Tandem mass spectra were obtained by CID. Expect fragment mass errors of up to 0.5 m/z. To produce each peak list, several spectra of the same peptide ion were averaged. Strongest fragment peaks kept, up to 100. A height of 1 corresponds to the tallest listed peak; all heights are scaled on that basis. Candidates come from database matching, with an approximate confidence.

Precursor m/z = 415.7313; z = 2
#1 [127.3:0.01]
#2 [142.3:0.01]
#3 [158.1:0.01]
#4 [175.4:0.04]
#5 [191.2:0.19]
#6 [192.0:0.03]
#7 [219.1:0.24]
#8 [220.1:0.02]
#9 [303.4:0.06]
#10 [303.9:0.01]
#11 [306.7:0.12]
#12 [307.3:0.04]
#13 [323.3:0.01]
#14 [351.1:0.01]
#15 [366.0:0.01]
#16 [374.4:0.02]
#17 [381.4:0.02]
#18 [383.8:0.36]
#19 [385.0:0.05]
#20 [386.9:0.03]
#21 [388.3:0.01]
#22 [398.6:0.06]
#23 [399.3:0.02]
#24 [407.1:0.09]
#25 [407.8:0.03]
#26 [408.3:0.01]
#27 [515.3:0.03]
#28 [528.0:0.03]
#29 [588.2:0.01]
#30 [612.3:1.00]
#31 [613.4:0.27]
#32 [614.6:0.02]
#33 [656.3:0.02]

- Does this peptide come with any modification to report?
  Yes, it has oxidation on M1.

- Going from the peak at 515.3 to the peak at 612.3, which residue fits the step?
  A residue mass of 97.1, that of proline (P), matches the observed gap of 97.0.

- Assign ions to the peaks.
  303.4: y2
515.3: y4
612.3: y5
306.7: y5^2
219.1: b2
399.3: y3-NH3
191.2: a2
613.4: y5 M+1

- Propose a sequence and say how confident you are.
  M[Oxidation]APVIQR 0.95

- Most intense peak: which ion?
  Assignment for m/z 612.3: y5, i.e. the last 5 residues (PVIQR), charge 1+.